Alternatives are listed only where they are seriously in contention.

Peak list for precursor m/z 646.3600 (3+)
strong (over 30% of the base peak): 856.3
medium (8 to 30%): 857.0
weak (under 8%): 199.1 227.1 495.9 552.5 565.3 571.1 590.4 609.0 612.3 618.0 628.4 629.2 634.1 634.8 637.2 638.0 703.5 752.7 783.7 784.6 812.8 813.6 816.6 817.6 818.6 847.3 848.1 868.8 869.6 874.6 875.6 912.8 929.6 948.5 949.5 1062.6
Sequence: LISGGTDNHLILLDLTNK (0.90)
Molecular formula: C85H145N23O28
Precursor error: -2.5 ppm
Explained intensity: 57%
Cleavages seen: 4 of 17
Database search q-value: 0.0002
Protein match: Serine hydroxymethyltransferase (glyA, Q183G0)
Protein positions: 304-321
Organism: Clostridioides difficile
Annotation: 856.3 = y(16)++, 812.8 = y(15)++, 816.6 = y(7)+, 227.1 = b(2)+, 912.8 = y(17)++, 199.1 = a(2)+, 552.5 = b(11)-H2O++

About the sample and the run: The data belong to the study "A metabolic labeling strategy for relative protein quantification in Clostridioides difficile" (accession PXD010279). The sample under study is from Clostridioides difficile 630. Conditions of this sample: strain: 630Δerm; material: cells; extract: cytosolic protein fraction; medium: brain heart infusion (BHI) complex medium; time: late exponential phase; internal standard: 15N-labelled cells grown on 15N-CDCM. Digestion was done with trypsin. Recorded with CID fragmentation (instrument: LTQ Orbitrap Velos). Fragment tolerance: 0.5 m/z.